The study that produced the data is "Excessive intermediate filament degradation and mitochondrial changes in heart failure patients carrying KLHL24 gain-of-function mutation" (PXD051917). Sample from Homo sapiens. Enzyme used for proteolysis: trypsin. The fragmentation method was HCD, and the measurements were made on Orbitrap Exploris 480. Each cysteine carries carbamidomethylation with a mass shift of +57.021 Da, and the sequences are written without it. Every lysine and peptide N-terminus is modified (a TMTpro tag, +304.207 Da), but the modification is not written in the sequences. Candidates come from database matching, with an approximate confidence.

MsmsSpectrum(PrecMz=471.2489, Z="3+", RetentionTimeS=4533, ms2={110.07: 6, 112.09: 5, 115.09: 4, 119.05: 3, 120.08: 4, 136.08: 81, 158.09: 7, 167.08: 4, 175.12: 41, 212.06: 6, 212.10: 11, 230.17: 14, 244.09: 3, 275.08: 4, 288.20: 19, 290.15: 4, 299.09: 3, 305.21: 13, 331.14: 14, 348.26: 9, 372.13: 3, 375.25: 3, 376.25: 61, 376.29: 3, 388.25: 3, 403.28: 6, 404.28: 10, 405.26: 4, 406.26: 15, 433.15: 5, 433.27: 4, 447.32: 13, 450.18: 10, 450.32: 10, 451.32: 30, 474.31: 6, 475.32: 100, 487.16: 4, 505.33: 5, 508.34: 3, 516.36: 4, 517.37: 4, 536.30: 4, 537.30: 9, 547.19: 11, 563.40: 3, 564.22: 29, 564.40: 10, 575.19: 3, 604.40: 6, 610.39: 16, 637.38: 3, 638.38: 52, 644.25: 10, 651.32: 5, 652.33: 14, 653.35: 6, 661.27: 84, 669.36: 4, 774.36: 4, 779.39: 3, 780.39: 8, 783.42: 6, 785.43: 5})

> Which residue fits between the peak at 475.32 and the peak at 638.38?
Gap 163.06: tyrosine (Y), residue mass 163.06.

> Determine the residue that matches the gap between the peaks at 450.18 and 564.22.
The spacing comes out at 114.04. That corresponds to asparagine (N), residue mass 114.04.

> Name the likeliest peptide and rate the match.
AVYLPNCDR 99%

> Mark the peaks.
175.12 is y_1 | 290.15 is y_2 | 450.18 is y_3 | 564.22 is y_4 | 661.27 is y_5 | 331.14 is y_5++ | 774.36 is y_6 | 376.25 is b_1 | 475.32 is b_2 | 638.38 is b_3 | 158.09 is y_1-NH3 | 433.15 is y_3-NH3 | 547.19 is y_4-NH3 | 644.25 is y_5-NH3 | 348.26 is a_1 | 447.32 is a_2 | 610.39 is a_3 | 212.10 is int. PN | 275.08 is int. NC | 372.13 is int. PNC | 487.16 is int. PNCD | 112.09 is Imm-R-NH3 | 136.08 is Imm-Y | 305.21 is intact tag

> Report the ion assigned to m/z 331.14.
The peak at m/z 331.14 comes from y_5++, that is, the last 5 residues (PNCDR), charge 2+.

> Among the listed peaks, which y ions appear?
y1, y2, y3, y4, y5 and y6.

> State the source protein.
Insulin-like growth factor-binding protein 5 (IGFBP5, P24593), residues 213 to 221.

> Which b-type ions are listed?
b1, b2 and b3.